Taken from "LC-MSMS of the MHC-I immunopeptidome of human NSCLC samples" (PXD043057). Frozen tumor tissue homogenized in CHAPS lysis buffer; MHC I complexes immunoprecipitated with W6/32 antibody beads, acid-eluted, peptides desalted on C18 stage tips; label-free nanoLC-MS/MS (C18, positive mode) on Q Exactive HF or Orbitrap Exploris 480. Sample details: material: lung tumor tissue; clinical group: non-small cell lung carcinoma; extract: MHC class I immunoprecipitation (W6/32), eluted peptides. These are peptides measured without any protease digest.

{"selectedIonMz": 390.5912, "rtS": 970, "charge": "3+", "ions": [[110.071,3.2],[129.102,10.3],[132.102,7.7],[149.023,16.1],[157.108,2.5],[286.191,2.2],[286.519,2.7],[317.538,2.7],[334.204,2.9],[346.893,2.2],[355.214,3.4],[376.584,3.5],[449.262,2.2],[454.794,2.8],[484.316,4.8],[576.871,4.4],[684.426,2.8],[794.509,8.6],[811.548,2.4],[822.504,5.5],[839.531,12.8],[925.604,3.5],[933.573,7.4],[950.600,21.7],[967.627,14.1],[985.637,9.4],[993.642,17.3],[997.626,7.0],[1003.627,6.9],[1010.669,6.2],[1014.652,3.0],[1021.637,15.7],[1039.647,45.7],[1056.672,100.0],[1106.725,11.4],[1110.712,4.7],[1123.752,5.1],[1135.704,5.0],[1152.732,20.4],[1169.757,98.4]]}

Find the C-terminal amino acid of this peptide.
The residue is leucine or isoleucine (L/I).

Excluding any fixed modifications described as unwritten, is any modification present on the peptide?
No modifications to list.

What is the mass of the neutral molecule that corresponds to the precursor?
1168.752 Da; that is (m/z − 1.00728) times 3.

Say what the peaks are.
y1 132.102, b2(2+) 157.108, b6 839.531, b7 967.627, b7(2+) 484.316, b5-NH3(2+) 355.214, b6-NH3 822.504, b7-NH3 950.600, b8-NH3 1021.637, precursor 1169.757

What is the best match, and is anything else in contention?
RRKERLKAL, very high, 99%

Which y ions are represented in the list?
y1.

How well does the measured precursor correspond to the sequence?
Theoretical m/z = 390.5912, thus error = +0.1 ppm.